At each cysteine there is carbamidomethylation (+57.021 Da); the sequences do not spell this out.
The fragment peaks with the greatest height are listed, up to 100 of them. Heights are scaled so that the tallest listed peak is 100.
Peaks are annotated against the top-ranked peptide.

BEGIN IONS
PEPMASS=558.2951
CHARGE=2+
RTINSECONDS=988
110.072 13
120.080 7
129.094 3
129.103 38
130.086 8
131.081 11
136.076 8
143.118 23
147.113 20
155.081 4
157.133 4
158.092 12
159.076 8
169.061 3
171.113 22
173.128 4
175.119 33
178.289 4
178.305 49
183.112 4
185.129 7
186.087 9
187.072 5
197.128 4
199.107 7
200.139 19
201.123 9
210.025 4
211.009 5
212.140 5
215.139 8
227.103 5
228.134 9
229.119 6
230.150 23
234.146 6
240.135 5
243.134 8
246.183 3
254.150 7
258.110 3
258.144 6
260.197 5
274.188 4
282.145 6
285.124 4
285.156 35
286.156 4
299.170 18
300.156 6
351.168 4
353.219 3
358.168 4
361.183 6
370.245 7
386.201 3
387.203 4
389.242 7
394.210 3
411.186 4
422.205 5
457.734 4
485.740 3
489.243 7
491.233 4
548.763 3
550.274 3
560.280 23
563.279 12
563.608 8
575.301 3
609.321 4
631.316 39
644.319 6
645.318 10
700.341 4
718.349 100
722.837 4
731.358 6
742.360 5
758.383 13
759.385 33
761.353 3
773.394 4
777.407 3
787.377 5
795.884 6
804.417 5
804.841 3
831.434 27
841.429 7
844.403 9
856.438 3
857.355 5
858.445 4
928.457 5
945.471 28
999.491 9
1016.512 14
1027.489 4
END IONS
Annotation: 143.118 [a2], 158.092 [y1-17], 171.113 [b2], 175.119 [y1], 285.156 [b3], 299.170 [internal ANL], 351.168 [y7-17^2+], 361.183 [y3], 386.201 [internal ANLS], 489.243 [y4], 560.280 [y5], 631.316 [y6], 700.341 [y7-18], 718.349 [y7], 831.434 [y8], 928.457 [y9-17], 945.471 [y9], 999.491 [y10-17], 1016.512 [y10]
Likeliest peptide: VANLSAAQADR
ID confidence: 0.99
Mods: none; Molecular formula: C45H78N16O17; Calculated monoisotopic mass: 1114.5731 Da; Precursor error: +2.3 ppm; Observed mass: 1114.576 Da; Stretches of unproven order: A9-D10

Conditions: Enzyme used for proteolysis: trypsin. Tandem mass spectra were obtained on Orbitrap Fusion Lumos by means of HCD fragmentation.